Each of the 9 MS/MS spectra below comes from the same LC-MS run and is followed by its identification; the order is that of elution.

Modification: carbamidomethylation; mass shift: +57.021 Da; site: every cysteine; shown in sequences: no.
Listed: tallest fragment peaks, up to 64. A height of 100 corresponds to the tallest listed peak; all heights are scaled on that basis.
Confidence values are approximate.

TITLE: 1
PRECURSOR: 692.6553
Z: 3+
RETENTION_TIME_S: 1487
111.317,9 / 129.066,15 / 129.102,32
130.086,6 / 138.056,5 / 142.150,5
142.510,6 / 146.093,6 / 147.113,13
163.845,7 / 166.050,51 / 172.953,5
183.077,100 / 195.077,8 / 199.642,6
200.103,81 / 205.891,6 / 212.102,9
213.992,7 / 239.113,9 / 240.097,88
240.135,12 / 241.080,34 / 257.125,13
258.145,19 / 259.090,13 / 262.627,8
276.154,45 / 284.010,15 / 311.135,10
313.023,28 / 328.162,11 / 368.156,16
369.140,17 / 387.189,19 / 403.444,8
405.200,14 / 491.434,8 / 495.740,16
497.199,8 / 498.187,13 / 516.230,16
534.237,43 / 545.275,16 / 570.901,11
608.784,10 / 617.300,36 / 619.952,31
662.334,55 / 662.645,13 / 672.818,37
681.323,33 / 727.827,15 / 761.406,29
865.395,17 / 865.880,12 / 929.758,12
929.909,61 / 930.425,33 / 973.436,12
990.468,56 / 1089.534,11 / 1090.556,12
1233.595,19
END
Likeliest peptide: AQQQEEQGSVNDVKEEEK selected as M+1
Posterior probability: 90%
Other contenders: -
Interpreted peaks:
  129.102 y1-H2O
  130.086 y1-NH3
  147.113 y1
  183.077 b2-NH3
  200.103 b2
  241.080 int. EE-H2O
  257.125 int. QQ
  258.145 y2-H2O
  259.090 int. EE
  276.154 y2
  311.135 b3-NH3
  328.162 b3
  387.189 y3-H2O
  405.200 y3
  495.740 y8²⁺
  516.230 y4-H2O
  534.237 y4
  545.275 y9²⁺
  608.784 y11-NH3²⁺
  617.300 y11²⁺
  662.334 y5
  672.818 y12-NH3²⁺
  681.323 y12²⁺
  761.406 y6
  865.395 y15-H2O²⁺
  865.880 y15-NH3²⁺
  929.909 y16-NH3²⁺
  973.436 y8-NH3
  990.468 y8
  1089.534 y9
  1233.595 y11

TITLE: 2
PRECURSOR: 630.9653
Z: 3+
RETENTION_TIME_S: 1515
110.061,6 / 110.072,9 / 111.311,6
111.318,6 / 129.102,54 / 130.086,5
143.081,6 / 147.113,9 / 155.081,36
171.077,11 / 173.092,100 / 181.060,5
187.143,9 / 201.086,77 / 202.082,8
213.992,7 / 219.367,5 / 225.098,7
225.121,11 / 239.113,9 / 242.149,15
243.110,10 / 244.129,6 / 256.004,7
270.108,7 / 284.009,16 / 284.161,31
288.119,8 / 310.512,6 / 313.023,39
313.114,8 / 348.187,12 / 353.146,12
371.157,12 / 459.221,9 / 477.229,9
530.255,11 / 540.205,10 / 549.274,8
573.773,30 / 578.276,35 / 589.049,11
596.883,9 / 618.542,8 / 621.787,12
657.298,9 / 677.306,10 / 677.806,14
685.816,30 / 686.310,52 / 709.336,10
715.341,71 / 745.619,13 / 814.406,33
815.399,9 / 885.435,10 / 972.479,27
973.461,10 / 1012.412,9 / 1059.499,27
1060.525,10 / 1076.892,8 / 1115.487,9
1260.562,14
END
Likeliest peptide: AESTLQNSSSAVHTESNK selected as M+1
Posterior probability: 90%
Other contenders: -
Interpreted peaks:
  110.072 Imm-H
  129.102 y1-H2O
  130.086 y1-NH3
  147.113 y1
  173.092 a2
  201.086 b2
  202.082 int. NS
  239.113 int. HT
  242.149 int. LQ
  243.110 int. QN
  244.129 y2-NH3
  270.108 b3-H2O
  288.119 b3
  348.187 y3
  371.157 b4-H2O
  459.221 y4-H2O
  477.229 y4
  530.255 y10²⁺
  573.773 y11²⁺
  578.276 y5
  621.787 y12-H2O²⁺
  685.816 y13-H2O²⁺
  686.310 y13-NH3²⁺
  715.341 y6
  814.406 y7
  885.435 y8
  972.479 y9
  1059.499 y10
  1260.562 y12

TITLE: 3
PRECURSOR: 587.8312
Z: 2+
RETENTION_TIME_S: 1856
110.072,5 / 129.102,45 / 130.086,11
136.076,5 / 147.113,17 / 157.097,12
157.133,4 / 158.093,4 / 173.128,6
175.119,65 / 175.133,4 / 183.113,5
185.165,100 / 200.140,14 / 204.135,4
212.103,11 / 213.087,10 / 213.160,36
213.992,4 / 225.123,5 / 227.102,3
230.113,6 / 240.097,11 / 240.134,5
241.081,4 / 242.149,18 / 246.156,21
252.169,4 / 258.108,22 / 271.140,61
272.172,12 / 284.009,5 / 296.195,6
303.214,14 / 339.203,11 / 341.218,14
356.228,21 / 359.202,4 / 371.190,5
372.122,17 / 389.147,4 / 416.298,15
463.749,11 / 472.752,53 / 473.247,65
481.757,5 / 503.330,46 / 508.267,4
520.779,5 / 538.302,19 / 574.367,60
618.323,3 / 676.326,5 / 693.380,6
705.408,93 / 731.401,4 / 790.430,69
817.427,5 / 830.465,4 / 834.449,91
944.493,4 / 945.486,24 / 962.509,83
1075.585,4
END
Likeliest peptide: VLQEMASLKR
Posterior probability: 99%
Other contenders: -
Interpreted peaks:
  158.093 y1-NH3
  175.119 y1
  185.165 a2
  213.160 b2
  230.113 int. QE-CO
  240.097 int. QE-H2O
  242.149 int. LQ
  258.108 int. QE
  303.214 y2
  341.218 b3
  371.190 int. LQE
  389.147 int. QEM
  416.298 y3
  472.752 y8-H2O²⁺
  473.247 y8-NH3²⁺
  481.757 y8²⁺
  503.330 y4
  538.302 y9²⁺
  574.367 y5
  705.408 y6
  817.427 y7-NH3
  834.449 y7
  944.493 y8-H2O
  945.486 y8-NH3
  962.509 y8
  1075.585 y9

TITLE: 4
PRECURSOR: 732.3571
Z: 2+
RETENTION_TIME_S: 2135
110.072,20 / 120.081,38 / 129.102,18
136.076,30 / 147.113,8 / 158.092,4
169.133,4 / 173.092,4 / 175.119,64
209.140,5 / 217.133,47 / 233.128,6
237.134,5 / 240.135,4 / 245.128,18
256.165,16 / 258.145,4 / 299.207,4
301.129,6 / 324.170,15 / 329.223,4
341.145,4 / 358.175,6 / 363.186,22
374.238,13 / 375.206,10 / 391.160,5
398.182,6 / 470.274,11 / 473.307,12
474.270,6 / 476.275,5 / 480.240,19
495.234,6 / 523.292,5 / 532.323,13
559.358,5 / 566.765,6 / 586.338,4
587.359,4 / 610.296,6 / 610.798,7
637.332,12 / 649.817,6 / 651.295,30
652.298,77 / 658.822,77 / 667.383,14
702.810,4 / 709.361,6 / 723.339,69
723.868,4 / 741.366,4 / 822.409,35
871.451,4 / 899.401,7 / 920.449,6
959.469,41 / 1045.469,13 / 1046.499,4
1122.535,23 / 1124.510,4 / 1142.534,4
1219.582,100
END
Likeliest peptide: FPPYHVGQTFDR
Posterior probability: 99%
Other contenders: -
Interpreted peaks:
  110.072 Imm-H
  120.081 Imm-F
  136.076 Imm-Y
  158.092 y1-NH3
  175.119 y1
  209.140 int. HV-CO
  217.133 a2
  237.134 int. HV
  245.128 b2
  301.129 int. YH
  324.170 b3-H2O
  358.175 int. PPY
  398.182 int. PYH
  480.240 y8²⁺
  495.234 int. PPYH
  610.296 y10²⁺
  610.798 y10²⁺ M+1
  649.817 y11-H2O²⁺
  658.822 y11²⁺
  723.339 y6
  741.366 b6
  822.409 y7
  959.469 y8
  1122.535 y9
  1219.582 y10

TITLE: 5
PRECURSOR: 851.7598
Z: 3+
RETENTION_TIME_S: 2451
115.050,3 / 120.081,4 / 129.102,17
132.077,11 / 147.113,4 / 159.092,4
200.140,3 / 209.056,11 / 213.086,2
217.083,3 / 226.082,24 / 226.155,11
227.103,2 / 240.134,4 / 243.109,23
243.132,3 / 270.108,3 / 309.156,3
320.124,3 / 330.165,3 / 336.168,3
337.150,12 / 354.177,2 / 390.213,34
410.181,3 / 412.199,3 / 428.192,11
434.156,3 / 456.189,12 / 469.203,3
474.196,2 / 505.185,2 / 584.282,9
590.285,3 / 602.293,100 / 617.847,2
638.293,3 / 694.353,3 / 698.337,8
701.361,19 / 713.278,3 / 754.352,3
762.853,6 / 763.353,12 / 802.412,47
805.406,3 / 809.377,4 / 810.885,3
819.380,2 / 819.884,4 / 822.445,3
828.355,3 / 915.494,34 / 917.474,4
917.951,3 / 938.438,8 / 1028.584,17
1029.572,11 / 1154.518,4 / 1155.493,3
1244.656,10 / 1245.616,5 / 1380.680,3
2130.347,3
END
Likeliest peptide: NQKPKPENQDESELLTVPDGWK selected as M+1
Posterior probability: 90%
Other contenders: -
Interpreted peaks:
  129.102 y1-H2O
  147.113 y1
  159.092 Imm-W
  213.086 int. PD
  217.083 int. ES
  226.082 b2-NH3
  226.155 int. KP
  227.103 int. PE
  243.109 b2
  243.132 int. EL
  270.108 int. PDG
  330.165 int. SEL
  354.177 b3-NH3
  390.213 y3
  456.189 int. PDGW
  469.203 int. PENQ
  584.282 y5-H2O
  590.285 b10²⁺
  602.293 y5
  694.353 int. PKPENQ
  698.337 b12²⁺
  701.361 y6
  713.278 int. PENQDE
  762.853 b13²⁺
  763.353 b13²⁺ M+1
  802.412 y7
  810.885 b14-NH3²⁺
  819.380 b14²⁺
  819.884 b14²⁺ M+1
  822.445 b7
  915.494 y8
  917.951 b16-NH3²⁺
  1028.584 y9
  1244.656 y11

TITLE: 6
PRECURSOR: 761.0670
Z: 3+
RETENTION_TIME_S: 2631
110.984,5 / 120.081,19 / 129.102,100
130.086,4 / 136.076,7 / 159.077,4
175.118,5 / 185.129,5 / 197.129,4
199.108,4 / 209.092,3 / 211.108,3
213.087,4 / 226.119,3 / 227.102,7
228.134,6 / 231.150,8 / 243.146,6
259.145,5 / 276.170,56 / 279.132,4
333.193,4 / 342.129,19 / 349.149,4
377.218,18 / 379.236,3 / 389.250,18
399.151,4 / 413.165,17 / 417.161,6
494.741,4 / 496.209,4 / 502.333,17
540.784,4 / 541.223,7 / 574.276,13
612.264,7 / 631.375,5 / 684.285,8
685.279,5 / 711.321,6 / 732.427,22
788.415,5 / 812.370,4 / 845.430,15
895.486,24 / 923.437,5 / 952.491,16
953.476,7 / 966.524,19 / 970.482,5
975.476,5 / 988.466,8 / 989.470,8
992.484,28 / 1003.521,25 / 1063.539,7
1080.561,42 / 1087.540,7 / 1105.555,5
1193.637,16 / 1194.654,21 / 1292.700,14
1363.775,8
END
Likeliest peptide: FKTPEDAQAVINAYTEINKK selected as M+1
Posterior probability: 90%
Other contenders: -
Interpreted peaks:
  120.081 Imm-F
  129.102 y1-H2O
  130.086 y1-NH3
  136.076 Imm-Y
  199.108 int. TP
  209.092 int. PE-H2O
  227.102 int. PE
  228.134 int. IN
  243.146 int. NK
  259.145 b2-NH3
  276.170 b2
  342.129 int. PED
  349.149 int. NAY
  377.218 b3
  389.250 y3
  413.165 int. PEDA
  494.741 b9²⁺
  502.333 y4
  540.784 y9²⁺
  541.223 int. PEDAQ
  612.264 int. PEDAQA
  631.375 y5
  732.427 y6
  895.486 y7
  952.491 y17²⁺
  966.524 y8
  988.466 b9
  989.470 b9 M+1
  1063.539 y9-NH3
  1080.561 y9
  1087.540 b10
  1193.637 y10
  1292.700 y11

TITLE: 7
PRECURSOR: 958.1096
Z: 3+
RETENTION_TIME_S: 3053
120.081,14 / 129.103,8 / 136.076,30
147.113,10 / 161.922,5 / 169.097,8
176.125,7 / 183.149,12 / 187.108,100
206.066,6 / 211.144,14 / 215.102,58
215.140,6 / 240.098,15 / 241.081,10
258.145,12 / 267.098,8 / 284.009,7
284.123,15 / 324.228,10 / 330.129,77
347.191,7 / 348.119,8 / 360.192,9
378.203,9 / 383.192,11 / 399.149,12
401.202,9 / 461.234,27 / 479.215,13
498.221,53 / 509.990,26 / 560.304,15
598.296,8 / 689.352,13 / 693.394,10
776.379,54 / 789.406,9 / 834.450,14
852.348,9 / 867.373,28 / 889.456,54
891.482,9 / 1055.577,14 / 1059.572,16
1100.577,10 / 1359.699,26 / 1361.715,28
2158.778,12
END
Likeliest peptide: DVDVSVYDFEEEQQEGLLSEVNAEK selected as M+1
Posterior probability: 90%
Other contenders: -
Interpreted peaks:
  120.081 Imm-F
  129.103 y1-H2O
  136.076 Imm-Y
  147.113 y1
  187.108 a2
  215.102 b2
  258.145 y2-H2O
  330.129 b3
  347.191 y3
  401.202 int. VDVS
  461.234 y4
  498.221 b5-H2O
  560.304 y5
  689.352 y6
  776.379 y7
  889.456 y8
  1059.572 y10

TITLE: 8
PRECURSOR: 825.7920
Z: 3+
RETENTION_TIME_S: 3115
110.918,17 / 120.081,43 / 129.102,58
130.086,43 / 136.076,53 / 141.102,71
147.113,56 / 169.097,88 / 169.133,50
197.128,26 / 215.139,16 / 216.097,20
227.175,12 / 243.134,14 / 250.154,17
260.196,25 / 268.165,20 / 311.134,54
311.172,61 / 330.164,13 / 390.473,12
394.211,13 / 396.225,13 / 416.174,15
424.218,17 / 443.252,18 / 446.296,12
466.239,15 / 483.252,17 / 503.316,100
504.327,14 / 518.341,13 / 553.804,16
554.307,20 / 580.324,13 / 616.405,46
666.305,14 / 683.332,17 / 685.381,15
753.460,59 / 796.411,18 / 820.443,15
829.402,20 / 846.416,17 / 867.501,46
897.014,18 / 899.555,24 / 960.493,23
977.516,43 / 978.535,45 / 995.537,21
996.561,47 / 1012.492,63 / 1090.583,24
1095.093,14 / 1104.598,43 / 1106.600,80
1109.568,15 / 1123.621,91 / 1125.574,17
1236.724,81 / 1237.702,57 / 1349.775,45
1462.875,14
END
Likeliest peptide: APVNTAELTDLLIQQNHIGSVIK selected as M+1
Posterior probability: 90%
Other contenders: -
Interpreted peaks:
  129.102 y1-H2O
  130.086 y1-NH3
  141.102 a2
  147.113 y1
  169.097 b2
  169.133 int. PV-CO
  197.128 int. PV
  215.139 y4-NH3²⁺
  216.097 int. NT
  227.175 int. LL
  243.134 int. EL
  250.154 b3-H2O
  260.196 y2
  268.165 b3
  311.172 int. PVN
  330.164 int. LTD
  416.174 int. NTAE
  443.252 int. LTDL
  446.296 y4
  483.252 b5
  503.316 y5
  553.804 y10-NH3²⁺
  554.307 y10-NH3²⁺ M+1
  616.405 y6
  666.305 b7-NH3
  683.332 b7
  753.460 y7
  796.411 b8
  867.501 y8
  977.516 b18-H2O²⁺
  978.535 y9-NH3
  996.561 y18²⁺
  1012.492 b10
  1095.093 y20-H2O²⁺
  1106.600 y10-NH3
  1123.621 y10
  1125.574 b11
  1349.775 y12
  1462.875 y13

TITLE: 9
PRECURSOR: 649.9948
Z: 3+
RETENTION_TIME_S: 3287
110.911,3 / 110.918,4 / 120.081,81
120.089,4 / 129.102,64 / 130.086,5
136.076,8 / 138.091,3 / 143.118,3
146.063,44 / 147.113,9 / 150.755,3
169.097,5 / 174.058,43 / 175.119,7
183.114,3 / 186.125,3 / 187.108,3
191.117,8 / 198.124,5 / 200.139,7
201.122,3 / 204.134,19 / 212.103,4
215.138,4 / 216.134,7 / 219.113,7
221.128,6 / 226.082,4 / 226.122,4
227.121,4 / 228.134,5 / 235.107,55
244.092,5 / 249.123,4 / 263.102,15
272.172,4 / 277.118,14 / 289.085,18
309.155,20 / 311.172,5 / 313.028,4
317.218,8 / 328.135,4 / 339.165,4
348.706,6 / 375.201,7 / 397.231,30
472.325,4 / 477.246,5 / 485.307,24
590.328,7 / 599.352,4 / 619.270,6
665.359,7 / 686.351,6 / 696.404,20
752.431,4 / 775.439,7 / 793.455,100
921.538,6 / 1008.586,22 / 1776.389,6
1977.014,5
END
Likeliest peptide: [Carbamyl]-MDFENLFSKPPNPALGK
Posterior probability: 99%
Other contenders: -
Interpreted peaks:
  120.081 Imm-F
  129.102 y1-H2O
  130.086 y1-NH3
  147.113 y1
  169.097 int. PA
  186.125 y2-H2O
  187.108 y2-NH3
  198.124 int. SK-H2O
  200.139 int. NL-CO
  204.134 y2
  212.103 int. PN
  216.134 int. SK
  226.082 int. EN-H2O
  228.134 int. NL
  235.107 int. FS
  244.092 int. EN
  249.123 int. FE-CO
  263.102 int. DF
  277.118 int. FE
  309.155 int. PPN
  317.218 y3
  348.706 y7²⁺
  375.201 int. NLF
  397.231 y8²⁺
  477.246 int. PPNPA
  485.307 y5
  590.328 int. PPNPAL
  599.352 y6
  696.404 y7
  793.455 y8
  1008.586 y10

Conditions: Sampled organism(s): Homo sapiens. For digestion, trypsin was used. Fragmented using HCD.